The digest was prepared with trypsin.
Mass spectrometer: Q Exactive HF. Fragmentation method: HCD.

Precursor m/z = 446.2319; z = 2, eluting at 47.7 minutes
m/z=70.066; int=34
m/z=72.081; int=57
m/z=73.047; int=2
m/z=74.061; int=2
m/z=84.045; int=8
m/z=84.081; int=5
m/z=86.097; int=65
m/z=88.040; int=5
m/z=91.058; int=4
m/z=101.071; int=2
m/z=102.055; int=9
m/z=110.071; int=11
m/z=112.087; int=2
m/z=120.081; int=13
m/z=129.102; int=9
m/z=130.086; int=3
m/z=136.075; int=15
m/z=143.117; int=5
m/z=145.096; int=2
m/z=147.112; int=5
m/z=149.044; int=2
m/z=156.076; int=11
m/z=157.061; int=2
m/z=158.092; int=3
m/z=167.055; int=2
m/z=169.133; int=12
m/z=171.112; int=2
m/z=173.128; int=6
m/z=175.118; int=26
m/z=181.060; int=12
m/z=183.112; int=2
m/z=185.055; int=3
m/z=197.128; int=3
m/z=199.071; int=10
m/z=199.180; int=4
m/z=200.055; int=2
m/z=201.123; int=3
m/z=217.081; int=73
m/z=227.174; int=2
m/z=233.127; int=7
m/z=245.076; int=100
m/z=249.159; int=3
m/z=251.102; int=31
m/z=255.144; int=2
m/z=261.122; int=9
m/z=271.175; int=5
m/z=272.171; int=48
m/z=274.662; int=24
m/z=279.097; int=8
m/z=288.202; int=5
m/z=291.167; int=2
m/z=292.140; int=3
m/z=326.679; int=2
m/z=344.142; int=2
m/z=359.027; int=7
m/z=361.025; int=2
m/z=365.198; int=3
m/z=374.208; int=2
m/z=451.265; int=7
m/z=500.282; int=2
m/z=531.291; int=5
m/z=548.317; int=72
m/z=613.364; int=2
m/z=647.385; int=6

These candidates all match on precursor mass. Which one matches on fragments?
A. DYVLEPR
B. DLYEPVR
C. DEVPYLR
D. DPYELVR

The peptide is DEVPYLR (C).

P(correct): 98%
Ions assigned:
- b2, 245.076
- a2, 217.081
- y4, 548.317
- imm(L/I), 86.097
- imm(V), 72.081
- imm(P), 70.066
- y1, 175.118
- y4++, 274.662
- imm(Y), 136.075
- internal VP-CO, 169.133
- internal PY, 261.122
- imm(E), 102.055
- imm(E-H2O), 84.045
- internal PY-CO, 233.127
- y3, 451.265
- y5, 647.385
- a1, 88.040
- y4-NH3, 531.291
- y2, 288.202
- y2-NH3, 271.175
- internal VP, 197.128
- y1-NH3, 158.092
- internal PYL, 374.208
- imm(R-NH3), 112.087
- b3, 344.142